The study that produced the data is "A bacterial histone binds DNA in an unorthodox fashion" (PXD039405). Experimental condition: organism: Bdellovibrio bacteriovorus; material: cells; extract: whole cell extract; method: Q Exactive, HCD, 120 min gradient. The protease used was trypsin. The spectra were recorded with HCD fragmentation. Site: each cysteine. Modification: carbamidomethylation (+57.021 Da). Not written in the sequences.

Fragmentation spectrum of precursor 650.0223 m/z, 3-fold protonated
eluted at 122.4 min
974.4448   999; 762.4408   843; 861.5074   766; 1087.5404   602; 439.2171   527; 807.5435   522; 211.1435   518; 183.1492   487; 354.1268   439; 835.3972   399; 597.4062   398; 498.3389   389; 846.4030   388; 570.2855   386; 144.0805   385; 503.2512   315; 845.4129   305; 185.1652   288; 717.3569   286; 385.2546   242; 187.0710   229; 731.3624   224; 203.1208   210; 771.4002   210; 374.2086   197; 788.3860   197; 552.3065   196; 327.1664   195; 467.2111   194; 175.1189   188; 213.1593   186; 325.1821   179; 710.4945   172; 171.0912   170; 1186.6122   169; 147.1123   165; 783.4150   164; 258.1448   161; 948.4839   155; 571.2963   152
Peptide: KDPTQFAGEIVLPLYEK [likely, 75%]; KDPTQFAGELVLPLYEK [long shot, 25%]
These differ only by I and L, which have the same mass.
Precursor neutral mass: 1947.045 Da
Matched peaks (first sequence): {"y1": 147.1123, "b3^2+": 171.0912, "internal LP-CO": 183.1492, "internal IV-CO": 185.1652, "internal GE": 187.0710, "internal LP": 211.1435, "internal IV": 213.1593, "y2-H2O": 258.1448, "y5^2+": 325.1821, "internal PTQ": 327.1664, "internal PLY": 374.2086, "y3": 439.2171, "internal PLYE": 503.2512, "y4": 552.3065, "b5": 570.2855, "b6": 717.3569, "y6": 762.4408, "b7": 788.3860, "b8": 845.4129, "y7": 861.5074, "b9": 974.4448, "b10": 1087.5404, "b11": 1186.6122}